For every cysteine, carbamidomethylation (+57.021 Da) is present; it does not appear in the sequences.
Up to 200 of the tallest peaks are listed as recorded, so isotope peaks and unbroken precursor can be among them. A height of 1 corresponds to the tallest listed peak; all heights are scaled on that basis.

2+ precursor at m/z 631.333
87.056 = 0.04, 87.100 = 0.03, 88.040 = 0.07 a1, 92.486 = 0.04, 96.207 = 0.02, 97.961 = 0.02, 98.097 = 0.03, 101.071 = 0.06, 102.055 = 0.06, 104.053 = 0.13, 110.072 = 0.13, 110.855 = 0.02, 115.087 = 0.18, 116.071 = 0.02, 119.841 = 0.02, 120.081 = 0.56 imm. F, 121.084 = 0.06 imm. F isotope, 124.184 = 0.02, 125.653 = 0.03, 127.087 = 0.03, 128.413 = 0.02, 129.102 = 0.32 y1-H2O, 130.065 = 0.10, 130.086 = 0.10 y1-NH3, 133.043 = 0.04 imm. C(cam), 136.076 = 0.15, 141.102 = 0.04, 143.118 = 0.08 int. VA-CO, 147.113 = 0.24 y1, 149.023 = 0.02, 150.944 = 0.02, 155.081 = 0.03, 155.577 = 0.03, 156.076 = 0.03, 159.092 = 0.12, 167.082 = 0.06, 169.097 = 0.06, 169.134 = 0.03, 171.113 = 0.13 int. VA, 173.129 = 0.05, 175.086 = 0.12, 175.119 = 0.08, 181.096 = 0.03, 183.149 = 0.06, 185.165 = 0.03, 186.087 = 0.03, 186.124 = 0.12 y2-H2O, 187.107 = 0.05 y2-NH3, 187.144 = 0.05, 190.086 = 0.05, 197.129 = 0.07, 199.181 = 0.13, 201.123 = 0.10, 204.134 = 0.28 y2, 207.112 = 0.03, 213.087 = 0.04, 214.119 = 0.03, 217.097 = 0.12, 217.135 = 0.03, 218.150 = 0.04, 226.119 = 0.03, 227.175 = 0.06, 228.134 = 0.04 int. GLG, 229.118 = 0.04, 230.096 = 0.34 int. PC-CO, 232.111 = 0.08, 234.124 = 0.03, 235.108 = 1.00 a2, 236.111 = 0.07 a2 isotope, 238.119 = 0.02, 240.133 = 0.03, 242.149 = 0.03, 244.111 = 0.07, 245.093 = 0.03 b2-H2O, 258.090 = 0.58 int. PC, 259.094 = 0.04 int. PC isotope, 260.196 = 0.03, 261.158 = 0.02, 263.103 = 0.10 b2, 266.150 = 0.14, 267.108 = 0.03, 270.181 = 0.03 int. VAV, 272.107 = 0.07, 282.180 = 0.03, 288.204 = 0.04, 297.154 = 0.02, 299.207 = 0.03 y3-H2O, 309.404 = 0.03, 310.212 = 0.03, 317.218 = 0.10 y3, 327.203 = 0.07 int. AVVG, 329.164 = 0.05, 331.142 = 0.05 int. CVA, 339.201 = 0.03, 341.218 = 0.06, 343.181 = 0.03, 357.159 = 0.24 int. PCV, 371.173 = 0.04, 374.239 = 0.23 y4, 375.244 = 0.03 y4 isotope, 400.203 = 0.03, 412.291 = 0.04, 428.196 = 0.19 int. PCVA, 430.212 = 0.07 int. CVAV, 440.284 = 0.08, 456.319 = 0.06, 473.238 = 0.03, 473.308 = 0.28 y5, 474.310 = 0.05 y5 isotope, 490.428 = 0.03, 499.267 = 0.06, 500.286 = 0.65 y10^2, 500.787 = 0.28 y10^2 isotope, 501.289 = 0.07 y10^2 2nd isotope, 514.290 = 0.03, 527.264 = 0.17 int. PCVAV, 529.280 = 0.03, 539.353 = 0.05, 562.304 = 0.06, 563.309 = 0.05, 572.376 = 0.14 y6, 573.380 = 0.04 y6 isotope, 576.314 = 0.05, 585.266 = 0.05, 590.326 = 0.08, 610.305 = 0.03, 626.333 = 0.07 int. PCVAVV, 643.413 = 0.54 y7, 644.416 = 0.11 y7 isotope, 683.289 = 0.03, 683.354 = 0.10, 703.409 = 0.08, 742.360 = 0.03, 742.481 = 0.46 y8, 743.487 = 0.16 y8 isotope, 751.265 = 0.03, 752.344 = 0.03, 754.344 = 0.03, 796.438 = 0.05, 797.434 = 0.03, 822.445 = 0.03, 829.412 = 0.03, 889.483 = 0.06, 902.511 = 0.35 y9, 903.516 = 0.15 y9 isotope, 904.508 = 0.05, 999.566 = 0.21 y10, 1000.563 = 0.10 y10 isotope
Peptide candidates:
1) DFPCVAVVGLGK, 0.99
Calculated monoisotopic mass: 1260.6536 Da
Share of listed intensity explained: 64%
Cleavages seen: 10 of 11
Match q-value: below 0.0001
Source protein: Cytosol aminopeptidase (lap3, A0A8P4GE50)
Residues: 91-102
Species: Dicentrarchus labrax
Observed mass: 1260.651 Da
Residues the ladder does not order: D1-F2

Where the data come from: Source organism: Dicentrarchus labrax. Proteins were proteolysed with trypsin. Acquired on Q Exactive.